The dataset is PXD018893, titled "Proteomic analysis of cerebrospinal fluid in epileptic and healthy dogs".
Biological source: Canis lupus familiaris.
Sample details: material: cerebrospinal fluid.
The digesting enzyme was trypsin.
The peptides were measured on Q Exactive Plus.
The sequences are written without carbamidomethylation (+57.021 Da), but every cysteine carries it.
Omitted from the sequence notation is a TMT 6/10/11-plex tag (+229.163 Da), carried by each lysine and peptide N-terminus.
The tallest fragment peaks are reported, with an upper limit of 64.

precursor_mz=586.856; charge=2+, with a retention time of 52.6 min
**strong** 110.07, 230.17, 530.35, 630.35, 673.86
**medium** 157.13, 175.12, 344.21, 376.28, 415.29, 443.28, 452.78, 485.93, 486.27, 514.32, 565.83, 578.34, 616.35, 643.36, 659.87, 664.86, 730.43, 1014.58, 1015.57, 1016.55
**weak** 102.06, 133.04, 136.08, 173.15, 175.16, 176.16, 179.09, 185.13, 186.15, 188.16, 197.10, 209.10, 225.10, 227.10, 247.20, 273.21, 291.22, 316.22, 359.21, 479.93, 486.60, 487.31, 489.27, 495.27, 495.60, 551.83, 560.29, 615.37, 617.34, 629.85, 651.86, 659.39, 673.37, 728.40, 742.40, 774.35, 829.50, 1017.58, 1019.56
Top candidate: NVAEPGK
Probability: 98%
Modified residues: only the fixed ones
Elemental formula: C46[13C]8H91N11[15N]2O15
Calculated monoisotopic mass: 1171.6967 Da
Matched intensity: 34%
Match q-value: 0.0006
Order not fixed by the main ion series: P5-G6
Fragment ions: 230.17 tag ion; 530.35 y3; 643.36 b4; 344.21 b1; 376.28 y1; 443.28 b2; 514.32 b3; 730.43 y5; 415.29 a2; 578.34 parent-17^2; 615.37 a4; 102.06 immonium E; 659.39 y4; 316.22 a1; 829.50 y6